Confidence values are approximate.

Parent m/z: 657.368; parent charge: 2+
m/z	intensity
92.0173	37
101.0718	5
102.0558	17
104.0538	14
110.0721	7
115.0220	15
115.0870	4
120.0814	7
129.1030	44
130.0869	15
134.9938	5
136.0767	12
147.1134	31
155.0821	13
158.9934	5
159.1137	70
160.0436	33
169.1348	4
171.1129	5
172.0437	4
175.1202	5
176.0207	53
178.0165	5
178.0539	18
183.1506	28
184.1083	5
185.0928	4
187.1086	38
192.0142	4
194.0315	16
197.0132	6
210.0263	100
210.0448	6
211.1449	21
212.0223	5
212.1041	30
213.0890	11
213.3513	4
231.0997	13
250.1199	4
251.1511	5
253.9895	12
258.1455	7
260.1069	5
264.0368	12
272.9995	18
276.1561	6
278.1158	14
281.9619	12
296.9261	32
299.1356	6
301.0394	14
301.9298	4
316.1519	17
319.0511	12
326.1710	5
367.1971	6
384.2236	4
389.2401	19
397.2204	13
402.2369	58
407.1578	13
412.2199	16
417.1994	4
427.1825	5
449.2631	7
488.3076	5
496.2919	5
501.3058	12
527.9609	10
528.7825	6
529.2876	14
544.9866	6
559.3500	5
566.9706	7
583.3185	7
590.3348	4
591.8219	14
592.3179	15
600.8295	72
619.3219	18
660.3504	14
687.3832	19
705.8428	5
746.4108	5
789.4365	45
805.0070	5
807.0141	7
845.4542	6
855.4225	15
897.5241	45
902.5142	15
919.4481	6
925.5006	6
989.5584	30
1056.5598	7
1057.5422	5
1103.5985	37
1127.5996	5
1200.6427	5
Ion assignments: 102.0558 (imm E) | 129.1030 (y1-H2O) | 130.0869 (y1-NH3) | 147.1134 (y1) | 183.1506 (a2) | 211.1449 (b2) | 258.1455 (y2-H2O) | 276.1561 (y2) | 299.1356 (int(PNS)) | 384.2236 (a4) | 389.2401 (y3) | 412.2199 (b4) | 488.3076 (y4) | 559.3500 (y5) | 591.8219 (y11-H2O++) | 592.3179 (y11-NH3++) | 600.8295 (y11++) | 789.4365 (y7) | 902.5142 (y8) | 925.5006 (b9) | 989.5584 (y9) | 1103.5985 (y10) | 1200.6427 (y11)
What it could be:
1. LPNSITEAVLEK (70%)
2. IPNSITEAVLEK (30%)

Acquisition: The digest was prepared with trypsin. The mass spectrometer used for acquisition was Q Exactive.